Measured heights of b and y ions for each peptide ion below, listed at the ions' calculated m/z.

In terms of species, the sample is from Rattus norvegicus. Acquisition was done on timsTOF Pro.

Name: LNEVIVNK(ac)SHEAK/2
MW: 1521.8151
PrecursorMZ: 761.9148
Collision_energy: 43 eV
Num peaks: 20
218.15 32 y2+
228.13 26 b2+
347.19 27 y3+
357.18 63 b3+
456.25 36 b4+
484.25 48 y4+
569.33 28 b5+
571.28 40 y5+
668.40 17 b6+
741.39 34 y6+
855.43 37 y7+
952.55 37 b8+
954.50 85 y8+
1039.58 23 b9+
1067.58 100 y9+
1166.65 35 y10+
1176.64 20 b10+
1295.70 4 y11+
1305.68 9 b11+
1409.74 9 y12+

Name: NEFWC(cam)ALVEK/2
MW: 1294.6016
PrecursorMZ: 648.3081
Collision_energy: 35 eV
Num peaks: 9
244.09 100 b2+
375.22 74 y3+
391.16 74 b3+
488.31 51 y4+
577.24 81 b4+
719.38 64 y6+
905.45 30 y7+
1052.52 27 y8+
1181.57 60 y9+

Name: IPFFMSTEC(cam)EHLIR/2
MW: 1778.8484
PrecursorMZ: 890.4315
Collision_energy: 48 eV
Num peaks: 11
211.14 100 b2+
358.21 19 b3+
505.28 52 b4+
538.35 21 y4+
667.39 47 y5+
827.42 35 y6+
956.46 31 y7+
1057.51 22 y8+
1144.54 45 y9+
1275.58 44 y10+
1422.65 34 y11+